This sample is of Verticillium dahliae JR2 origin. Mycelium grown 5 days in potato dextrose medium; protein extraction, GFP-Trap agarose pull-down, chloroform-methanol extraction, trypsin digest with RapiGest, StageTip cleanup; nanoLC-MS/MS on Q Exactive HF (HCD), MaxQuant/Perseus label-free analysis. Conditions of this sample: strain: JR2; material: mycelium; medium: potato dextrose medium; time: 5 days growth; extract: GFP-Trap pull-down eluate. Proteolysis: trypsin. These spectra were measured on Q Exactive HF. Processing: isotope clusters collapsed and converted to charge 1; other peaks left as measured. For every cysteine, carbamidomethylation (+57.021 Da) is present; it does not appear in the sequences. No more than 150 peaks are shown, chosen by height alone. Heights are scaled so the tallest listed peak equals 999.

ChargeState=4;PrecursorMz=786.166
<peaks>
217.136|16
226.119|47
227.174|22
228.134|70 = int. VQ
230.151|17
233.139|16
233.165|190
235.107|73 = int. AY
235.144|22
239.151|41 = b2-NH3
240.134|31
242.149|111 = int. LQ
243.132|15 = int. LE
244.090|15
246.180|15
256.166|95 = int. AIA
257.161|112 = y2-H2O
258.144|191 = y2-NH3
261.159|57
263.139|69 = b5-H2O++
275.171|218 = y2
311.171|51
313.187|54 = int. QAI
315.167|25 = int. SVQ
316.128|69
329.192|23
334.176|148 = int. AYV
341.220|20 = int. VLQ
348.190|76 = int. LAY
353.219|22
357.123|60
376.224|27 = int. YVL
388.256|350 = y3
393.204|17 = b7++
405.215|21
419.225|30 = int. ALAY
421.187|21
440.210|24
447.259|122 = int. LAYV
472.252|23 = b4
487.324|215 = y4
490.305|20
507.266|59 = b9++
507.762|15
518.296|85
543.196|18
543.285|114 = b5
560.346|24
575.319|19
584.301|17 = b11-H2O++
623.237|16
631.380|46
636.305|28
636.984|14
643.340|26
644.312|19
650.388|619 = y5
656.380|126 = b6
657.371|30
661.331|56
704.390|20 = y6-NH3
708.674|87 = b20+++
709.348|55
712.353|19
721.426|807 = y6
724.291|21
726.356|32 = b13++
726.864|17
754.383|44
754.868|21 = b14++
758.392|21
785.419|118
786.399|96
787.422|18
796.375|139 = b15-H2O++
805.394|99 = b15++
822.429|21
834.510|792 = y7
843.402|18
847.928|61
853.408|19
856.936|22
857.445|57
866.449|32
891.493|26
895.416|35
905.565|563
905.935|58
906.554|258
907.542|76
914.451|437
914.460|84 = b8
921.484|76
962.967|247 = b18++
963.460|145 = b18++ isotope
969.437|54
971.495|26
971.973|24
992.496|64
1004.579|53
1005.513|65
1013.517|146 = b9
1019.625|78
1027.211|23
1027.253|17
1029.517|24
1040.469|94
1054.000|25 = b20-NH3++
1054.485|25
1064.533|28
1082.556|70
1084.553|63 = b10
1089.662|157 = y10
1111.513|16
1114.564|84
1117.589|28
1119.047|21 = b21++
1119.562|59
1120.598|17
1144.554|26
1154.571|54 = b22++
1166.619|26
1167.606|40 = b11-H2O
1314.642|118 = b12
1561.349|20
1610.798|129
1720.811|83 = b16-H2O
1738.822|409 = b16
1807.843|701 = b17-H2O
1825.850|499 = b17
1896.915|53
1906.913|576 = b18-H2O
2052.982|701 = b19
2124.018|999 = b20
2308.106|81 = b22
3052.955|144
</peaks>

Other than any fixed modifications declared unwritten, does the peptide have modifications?
No, there is none to report.

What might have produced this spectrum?
RVSEALEEVATEHGTESVQAIALAYVLQK
Reliability: 0.99

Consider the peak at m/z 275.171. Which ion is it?
m/z 275.171 is assigned as y2, that is, the last 2 residues (QK), charge 1+.

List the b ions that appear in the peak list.
b4, b5, b6, b7, b8, b9, b10, b12, b13, b14, b15, b16, b17, b18, b19, b20, b21 and b22.

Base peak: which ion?
The peak at m/z 2124.018 belongs to b20, i.e. the first 20 residues (RVSEALEEVATEHGTESVQA), charge 1+.

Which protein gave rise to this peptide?
Aldo-keto reductase ausK (BJF96_g7746, A0A2J8ES32), residues 273 to 301.